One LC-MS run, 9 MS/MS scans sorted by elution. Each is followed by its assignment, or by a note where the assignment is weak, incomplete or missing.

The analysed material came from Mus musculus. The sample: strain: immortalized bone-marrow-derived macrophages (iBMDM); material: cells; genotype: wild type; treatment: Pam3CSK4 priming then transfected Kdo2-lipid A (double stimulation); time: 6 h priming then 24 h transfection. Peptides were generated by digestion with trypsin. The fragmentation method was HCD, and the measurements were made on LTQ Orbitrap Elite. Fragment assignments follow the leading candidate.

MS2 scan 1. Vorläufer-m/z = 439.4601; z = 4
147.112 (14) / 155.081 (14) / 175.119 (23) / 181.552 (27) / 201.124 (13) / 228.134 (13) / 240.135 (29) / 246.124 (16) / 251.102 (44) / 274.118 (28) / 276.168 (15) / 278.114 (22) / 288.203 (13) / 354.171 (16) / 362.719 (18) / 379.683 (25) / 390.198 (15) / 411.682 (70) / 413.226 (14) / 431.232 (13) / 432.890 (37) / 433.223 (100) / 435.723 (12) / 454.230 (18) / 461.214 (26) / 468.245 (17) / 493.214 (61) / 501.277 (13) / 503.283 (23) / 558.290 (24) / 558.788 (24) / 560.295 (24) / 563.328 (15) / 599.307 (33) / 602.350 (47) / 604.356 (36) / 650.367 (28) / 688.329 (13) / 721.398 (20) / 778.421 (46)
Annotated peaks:
175.119	y1
276.168	y2
413.226	y3
560.295	y4
354.171	y5²⁺
411.682	y6²⁺
493.214	y7²⁺
379.683	y6-CH4SO²⁺
461.214	y7-CH4SO²⁺
240.135	b2-H2O
468.245	b4-H2O
Call: EKEVGNLYDM(ox)FHTR 99%
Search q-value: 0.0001; Protein match: Deoxynucleoside triphosphate triphosphohydrolase SAMHD1 (Samhd1, Q60710); Residues: 396-409; Order not fixed by the main ion series: E1-L7

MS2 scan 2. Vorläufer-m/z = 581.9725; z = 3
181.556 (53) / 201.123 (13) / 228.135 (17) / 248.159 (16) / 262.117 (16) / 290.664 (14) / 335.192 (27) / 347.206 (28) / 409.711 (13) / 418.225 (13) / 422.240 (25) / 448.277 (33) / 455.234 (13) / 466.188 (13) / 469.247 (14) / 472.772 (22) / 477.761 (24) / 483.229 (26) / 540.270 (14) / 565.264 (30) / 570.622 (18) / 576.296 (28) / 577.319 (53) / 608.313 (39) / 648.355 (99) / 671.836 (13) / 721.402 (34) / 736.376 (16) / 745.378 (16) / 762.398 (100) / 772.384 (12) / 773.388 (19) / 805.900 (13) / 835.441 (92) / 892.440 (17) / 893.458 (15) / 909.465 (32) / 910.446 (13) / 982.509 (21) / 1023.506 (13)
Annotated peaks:
248.159	y2
335.192	y3
448.277	y4
577.319	y5
648.355	y6
762.398	y7
909.465	y8
455.234	y8²⁺
1023.506	y9
228.135	b2
608.313	b6
721.402	b7
835.441	b8
418.225	b8²⁺
982.509	b9
745.378	y7-NH3
892.440	y8-NH3
409.711	b8-NH3²⁺
540.270	b10-NH3²⁺
576.296	parent-NH3³⁺
201.123	LS internal
262.117	NF internal
Call: VQSHGVLNFNAELSTK 99%
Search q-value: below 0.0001; Order not fixed by the main ion series: V1-Q2, S3-V6, T15-K16

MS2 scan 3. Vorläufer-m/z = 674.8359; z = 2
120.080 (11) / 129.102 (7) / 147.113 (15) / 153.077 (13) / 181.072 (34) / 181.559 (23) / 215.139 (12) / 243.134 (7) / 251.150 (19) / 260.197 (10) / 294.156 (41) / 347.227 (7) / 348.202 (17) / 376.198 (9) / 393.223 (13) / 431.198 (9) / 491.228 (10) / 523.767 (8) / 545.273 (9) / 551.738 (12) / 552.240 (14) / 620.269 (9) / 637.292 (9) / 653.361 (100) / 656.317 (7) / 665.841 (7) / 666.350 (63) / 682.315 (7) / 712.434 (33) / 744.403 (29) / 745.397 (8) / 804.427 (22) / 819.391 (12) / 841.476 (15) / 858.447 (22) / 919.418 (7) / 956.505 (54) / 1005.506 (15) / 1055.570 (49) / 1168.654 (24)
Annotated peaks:
147.113	y1
260.197	y2
347.227	y3
744.403	y6
858.447	y7
1005.506	y8
491.228	b5
129.102	y1-H2O
120.080	immonium F
Call: AANSFNPNWSLK 99%
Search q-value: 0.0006; Order not fixed by the main ion series: A1-S4, P7-W9

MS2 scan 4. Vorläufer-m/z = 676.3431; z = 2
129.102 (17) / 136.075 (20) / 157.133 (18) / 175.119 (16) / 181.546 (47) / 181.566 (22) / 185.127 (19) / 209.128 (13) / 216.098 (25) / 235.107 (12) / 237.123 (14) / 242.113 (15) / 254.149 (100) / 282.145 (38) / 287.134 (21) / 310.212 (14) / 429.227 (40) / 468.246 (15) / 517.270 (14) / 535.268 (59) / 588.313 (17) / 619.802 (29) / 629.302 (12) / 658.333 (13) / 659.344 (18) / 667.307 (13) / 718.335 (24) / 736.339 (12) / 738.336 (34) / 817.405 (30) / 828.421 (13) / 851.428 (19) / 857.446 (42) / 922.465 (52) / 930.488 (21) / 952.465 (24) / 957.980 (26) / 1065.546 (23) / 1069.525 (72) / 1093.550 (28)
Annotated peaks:
175.119	y1
667.307	y5
738.336	y6
851.428	y7
952.465	y8
1065.546	y9
216.098	b2
287.134	b3
Call: NTALTLAC(cam)FQGR 99%
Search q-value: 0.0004; Order not fixed by the main ion series: N1-T2, C8-G11

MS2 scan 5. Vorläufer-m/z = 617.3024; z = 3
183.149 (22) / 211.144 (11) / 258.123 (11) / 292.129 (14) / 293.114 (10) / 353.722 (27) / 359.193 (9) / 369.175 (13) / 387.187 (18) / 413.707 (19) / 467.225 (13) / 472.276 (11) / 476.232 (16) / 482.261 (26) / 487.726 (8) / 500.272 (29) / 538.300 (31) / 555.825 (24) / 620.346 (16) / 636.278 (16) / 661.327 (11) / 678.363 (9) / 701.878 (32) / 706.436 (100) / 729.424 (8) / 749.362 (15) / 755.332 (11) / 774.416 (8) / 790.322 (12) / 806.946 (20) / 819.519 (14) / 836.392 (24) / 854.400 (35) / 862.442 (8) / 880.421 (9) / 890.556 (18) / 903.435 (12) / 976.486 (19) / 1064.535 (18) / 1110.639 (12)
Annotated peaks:
729.424	y7
790.322	b7
487.726	b9²⁺
Call: HGM(ox)EATFLAM(ox)LGLQGNK 60%

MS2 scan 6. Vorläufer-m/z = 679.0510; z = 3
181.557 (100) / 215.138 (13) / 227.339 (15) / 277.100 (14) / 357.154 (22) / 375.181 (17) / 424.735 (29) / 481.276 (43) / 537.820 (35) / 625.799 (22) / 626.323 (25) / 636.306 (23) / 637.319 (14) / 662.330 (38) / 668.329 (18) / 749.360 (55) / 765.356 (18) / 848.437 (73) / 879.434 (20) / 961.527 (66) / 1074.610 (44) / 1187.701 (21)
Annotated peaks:
662.330	y6
749.360	y7
375.181	y7²⁺
848.437	y8
961.527	b9
1074.610	b10
1187.701	b11
Call: QLGPPVQQIILVSPM(ox)GVSR 90%
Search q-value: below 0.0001; Protein match: General vesicular transport factor p115 (Uso1, Q9Z1Z0); Residues: 152-170; Order not fixed by the main ion series: Q1-I9, P14-R19

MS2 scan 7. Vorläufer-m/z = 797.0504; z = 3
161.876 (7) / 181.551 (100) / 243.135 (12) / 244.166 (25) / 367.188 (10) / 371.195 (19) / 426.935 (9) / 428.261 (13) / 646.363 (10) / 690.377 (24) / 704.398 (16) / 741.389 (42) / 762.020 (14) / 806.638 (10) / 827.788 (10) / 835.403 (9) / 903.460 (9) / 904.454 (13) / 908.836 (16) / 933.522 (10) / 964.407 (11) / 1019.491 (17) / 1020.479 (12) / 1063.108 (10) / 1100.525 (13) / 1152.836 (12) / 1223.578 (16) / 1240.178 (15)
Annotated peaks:
428.261	y4
741.389	y7
371.195	y7²⁺
904.454	y8
1019.491	y9
704.398	b7
1223.578	b12
Call: LPPEPGLPDSYGFDYPTDVGPR 90%
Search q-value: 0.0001; Order not fixed by the main ion series: L1-L7, P8-G12, P16-D18, V19-R22

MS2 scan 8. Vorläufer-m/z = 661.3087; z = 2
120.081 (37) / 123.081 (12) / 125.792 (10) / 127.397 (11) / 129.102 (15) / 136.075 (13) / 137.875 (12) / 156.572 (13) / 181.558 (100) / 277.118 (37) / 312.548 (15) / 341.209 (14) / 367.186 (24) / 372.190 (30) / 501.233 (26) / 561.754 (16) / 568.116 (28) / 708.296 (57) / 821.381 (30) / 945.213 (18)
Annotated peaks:
708.296	y6
821.381	y7
372.190	b3
501.233	b4
129.102	y1-H2O
120.081	immonium F
Call: (pyro)-QLFELC(cam)GTNEK 90%
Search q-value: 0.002; Protein match: E3 ubiquitin-protein ligase RNF213 (Rnf213, E9Q555); Residues: 1036-1046; Order not fixed by the main ion series: Q1-F3, C6-K11

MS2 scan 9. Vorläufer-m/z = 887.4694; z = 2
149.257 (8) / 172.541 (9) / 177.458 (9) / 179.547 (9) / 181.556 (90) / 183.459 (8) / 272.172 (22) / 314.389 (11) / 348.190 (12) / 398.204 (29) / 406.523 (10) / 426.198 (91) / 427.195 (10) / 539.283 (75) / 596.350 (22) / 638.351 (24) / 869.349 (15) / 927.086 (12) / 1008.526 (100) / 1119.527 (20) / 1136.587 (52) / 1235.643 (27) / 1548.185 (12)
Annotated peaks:
272.172	y2
596.350	y6
1008.526	y9
1136.587	y10
1235.643	y11
426.198	b5
539.283	b6
638.351	b7
398.204	a5
Call: (pyro)-QASGVLVQPWEGPGLPR 90%
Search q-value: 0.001; Protein match: 2'-5'-oligoadenylate synthase 3 (Oas3, Q8VI93); Residues: 329-345; Order not fixed by the main ion series: Q1-V5, P9-E11, G12-L15, P16-R17